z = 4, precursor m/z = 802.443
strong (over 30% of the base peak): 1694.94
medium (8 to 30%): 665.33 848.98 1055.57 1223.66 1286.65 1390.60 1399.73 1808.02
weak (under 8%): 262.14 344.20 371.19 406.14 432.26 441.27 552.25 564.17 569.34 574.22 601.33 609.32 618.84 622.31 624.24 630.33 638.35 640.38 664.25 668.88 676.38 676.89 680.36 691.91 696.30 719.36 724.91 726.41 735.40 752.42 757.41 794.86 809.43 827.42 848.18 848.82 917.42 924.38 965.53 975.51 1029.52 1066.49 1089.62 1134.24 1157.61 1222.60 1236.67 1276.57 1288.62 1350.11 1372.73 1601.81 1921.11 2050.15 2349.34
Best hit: LKEFM[+15.9949]PPGLQELIPFVKPAPIEQEPSKK [90%]
Mods: oxidation on M5
Monoisotopic mass: 3205.7461 Da
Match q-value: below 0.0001
Protein match: Serine--tRNA ligase, cytoplasmic (SARS1, P49591)
Location: 456-483
Protein's organism: Homo sapiens
Observed mass: 3205.743 Da
Annotated peaks: 344.20 = internal PFV, 371.19 = internal LQE, 552.25 = internal KEFM[+15.9949], 638.35 = internal PGLQEL, 665.33 = b5, 676.38 = y12(2+), 827.42 = y7-H2O, 1029.52 = b9, 1055.57 = y9, 1089.62 = y19(2+), 1157.61 = b10, 1223.66 = y11, 1286.65 = b11, 1399.73 = b12, 1694.94 = y15, 1808.02 = y16, 1921.11 = y17, 2050.15 = y18

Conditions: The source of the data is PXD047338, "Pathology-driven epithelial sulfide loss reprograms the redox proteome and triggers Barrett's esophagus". Sampled organism(s): Homo sapiens. Conditions of this sample: material: esophageal biopsy. The digestion used trypsin. What were the spectra measured on? timsTOF Pro 2.